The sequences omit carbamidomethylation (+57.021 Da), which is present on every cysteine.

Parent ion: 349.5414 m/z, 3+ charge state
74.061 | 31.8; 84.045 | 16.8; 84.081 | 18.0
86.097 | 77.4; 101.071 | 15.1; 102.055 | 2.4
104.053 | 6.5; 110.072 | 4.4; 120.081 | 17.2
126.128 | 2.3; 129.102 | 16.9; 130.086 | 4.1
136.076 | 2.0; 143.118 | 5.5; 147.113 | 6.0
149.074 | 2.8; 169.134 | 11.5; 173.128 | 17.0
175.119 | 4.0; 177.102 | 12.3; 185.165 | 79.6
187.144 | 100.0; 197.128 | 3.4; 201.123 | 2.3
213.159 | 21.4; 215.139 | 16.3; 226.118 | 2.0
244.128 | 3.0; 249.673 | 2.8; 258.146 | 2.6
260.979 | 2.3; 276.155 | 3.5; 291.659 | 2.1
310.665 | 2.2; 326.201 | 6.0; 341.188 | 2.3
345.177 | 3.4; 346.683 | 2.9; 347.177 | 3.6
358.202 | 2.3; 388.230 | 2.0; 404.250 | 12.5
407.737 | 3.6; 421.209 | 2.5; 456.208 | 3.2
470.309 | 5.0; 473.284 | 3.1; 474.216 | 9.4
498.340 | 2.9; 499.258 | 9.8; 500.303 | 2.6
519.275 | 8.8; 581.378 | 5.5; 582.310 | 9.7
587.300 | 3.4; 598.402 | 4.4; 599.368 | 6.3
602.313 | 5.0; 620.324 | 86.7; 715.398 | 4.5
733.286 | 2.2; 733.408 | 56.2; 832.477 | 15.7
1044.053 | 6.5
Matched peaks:
| m/z | ion |
|---|---|
| 147.113 | y1 +K |
| 74.061 | y1++ |
| 519.275 | y5 |
| 620.324 | y6 +T |
| 310.665 | y6++ |
| 832.477 | y8 +LV |
| 473.284 | y9++ +L |
| 215.139 | b2 +TL |
| 599.368 | b6 |
| 129.102 | y1-H2O |
| 130.086 | y1-NH3 |
| 602.313 | y6-H2O |
| 407.737 | y8-H2O++ |
| 197.128 | b2-H2O |
| 187.144 | a2 |
| 173.128 | int(VT-CO) |
| 185.165 | int(LV-CO) |
| 201.123 | int(VT) |
| 213.159 | int(LV) |
| 84.081 | imm(K-NH3) |
| 86.097 | imm(L/I) |
Match: TLLVTADVSK
P(correct): 95%
Modified residues: none
Monoisotopic mass: 1045.6019 Da
Precursor error: +0.4 ppm
Share of listed intensity explained: 65%
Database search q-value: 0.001
Order not fixed by the main ion series: L3-V4, D7-S9

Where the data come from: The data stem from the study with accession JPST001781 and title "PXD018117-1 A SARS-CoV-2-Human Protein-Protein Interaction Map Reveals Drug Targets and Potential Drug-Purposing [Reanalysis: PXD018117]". Tagged SARS-CoV-2 proteins expressed in human cells, affinity purified with interacting host proteins, digested and analysed by LC-MS/MS on a Q Exactive Plus; results processed with MaxQuant. The enzyme used for digestion was trypsin. MS used: Q Exactive Plus.